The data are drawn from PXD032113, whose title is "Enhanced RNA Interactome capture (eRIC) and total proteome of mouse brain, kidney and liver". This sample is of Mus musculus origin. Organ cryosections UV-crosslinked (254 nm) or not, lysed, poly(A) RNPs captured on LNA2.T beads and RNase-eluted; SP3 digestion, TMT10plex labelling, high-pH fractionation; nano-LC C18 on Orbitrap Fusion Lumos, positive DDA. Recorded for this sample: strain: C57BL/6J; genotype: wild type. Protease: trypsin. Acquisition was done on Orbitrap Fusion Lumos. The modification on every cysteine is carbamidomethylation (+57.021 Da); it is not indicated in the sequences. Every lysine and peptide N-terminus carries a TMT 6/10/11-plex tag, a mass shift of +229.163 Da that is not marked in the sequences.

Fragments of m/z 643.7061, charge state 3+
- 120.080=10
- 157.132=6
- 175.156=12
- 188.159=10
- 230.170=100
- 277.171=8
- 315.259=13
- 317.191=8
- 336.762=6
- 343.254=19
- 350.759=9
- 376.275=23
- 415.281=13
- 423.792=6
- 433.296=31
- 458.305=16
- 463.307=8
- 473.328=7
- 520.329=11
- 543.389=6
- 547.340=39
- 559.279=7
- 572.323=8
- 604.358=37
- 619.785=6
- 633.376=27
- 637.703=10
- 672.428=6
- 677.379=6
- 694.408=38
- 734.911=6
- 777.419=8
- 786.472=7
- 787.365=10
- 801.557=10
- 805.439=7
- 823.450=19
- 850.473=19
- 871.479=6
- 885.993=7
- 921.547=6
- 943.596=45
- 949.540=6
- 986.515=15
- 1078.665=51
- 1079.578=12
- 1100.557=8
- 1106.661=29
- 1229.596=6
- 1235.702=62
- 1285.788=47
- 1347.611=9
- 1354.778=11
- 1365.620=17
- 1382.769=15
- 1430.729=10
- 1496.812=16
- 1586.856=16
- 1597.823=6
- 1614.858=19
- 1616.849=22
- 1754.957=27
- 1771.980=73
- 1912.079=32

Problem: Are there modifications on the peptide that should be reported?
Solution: No, none.

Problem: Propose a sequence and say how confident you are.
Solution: IKENYEFNGK
Est. probability: 0.99

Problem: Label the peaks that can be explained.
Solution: 230.170 intact tag | 1235.702 b6 | 1078.665 a5 | 943.596 b4 | 547.340 y3 | 694.408 y4 | 433.296 y2 | 1106.661 b5 | 376.275 y1 | 343.254 b1 | 823.450 y5 | 1496.812 b8 | 1586.856 y9 | 986.515 y6 | 1382.769 b7 | 315.259 a1 | 415.281 b3^2 | 1354.778 a7 | 637.703 parent-H2O^3 | 801.557 a3 | 120.080 Imm-F | 350.759 b2^2 | 1100.557 y7 | 777.419 b9^2 | 805.439 y5-H2O | 1229.596 y8 | 677.379 y4-NH3

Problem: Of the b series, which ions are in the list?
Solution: b1, b2, b3, b4, b5, b6, b7, b8 and b9.